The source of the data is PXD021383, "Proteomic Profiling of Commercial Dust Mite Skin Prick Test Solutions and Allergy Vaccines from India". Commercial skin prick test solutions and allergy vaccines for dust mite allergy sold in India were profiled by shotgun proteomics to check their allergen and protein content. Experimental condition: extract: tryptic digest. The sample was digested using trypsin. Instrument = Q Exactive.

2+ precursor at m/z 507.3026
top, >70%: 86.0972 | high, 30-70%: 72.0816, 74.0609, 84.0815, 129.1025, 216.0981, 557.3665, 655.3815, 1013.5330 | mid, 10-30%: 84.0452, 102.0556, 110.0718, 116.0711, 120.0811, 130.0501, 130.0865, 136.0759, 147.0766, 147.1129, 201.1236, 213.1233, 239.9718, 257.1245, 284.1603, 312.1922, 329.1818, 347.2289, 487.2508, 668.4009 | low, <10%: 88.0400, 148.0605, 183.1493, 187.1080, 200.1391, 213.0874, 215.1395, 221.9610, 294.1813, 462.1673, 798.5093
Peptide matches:
1. TNLQPITVK: 99%
Matched intensity: 58%
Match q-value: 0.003
Protein: non-specific serine/threonine protein kinase (RDWZM_003713, A0A9Q0MFK0)
Residues: 3693-3701
Observed mass: 1012.591 Da
Ion assignments: 72.0816 imm. V; 74.0609 a1; 84.0452 imm. Q-NH3; 84.0815 imm. K-NH3; 86.0972 imm. L/I; 129.1025 y1-H2O; 130.0865 y1-NH3; 147.1129 y1; 201.1236 int TV; 215.1395 int IT; 216.0981 b2; 294.1813 int PIT-H2O; 312.1922 int PIT; 329.1818 b3; 347.2289 y3; 557.3665 y5; 668.4009 y6-NH3; 798.5093 y7